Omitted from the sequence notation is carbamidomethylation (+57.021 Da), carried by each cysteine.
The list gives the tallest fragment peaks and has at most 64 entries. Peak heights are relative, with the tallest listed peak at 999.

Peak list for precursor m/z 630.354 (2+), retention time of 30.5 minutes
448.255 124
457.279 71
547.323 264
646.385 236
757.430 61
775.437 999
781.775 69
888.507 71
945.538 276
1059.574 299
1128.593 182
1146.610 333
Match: ISNGIEVVSVSR [firm]
Modified residues: none | Calculated mass: 1258.6881 Da | Bonds covered: 8 of 11 | Measured neutral mass: 1258.693 Da | Order not shown by the fragments: S9-R12
Annotated peaks: 448.255: y4 | 547.323: y5 | 646.385: y6 | 757.430: y7-H2O | 775.437: y7 | 888.507: y8 | 945.538: y9 | 1059.574: y10 | 1128.593: y11-H2O | 1146.610: y11

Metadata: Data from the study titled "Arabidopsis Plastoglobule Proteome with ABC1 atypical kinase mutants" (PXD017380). Sample species: Arabidopsis thaliana. Recorded for this sample: strain: Col-0; time: 2.5 weeks growth; medium: soil, 16 hour photoperiod. Proteins were subjected to digestion with trypsin. Instrument for these spectra: Q Exactive.